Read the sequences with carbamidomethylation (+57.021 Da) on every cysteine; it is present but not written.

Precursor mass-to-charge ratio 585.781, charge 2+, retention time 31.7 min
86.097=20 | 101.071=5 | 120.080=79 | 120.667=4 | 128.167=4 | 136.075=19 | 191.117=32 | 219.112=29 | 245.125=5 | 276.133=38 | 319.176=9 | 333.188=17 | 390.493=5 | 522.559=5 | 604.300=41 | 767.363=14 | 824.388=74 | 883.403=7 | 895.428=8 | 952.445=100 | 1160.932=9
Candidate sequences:
- FAGAGYGVDASR [99%]
Molecular formula: C51H75N15O17
Bond coverage: 6 of 11
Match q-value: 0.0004
Peak identities: 120.080 -> imm. F, 136.075 -> imm. Y, 191.117 -> a2, 219.112 -> b2, 245.125 -> y2-NH3, 276.133 -> b3, 333.188 -> y3, 604.300 -> y6, 767.363 -> y7, 824.388 -> y8, 895.428 -> y9, 952.445 -> y10

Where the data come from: The sample originates from Paramecium tetraurelia. Cleavage enzyme: trypsin. Data were collected on timsTOF Pro 2.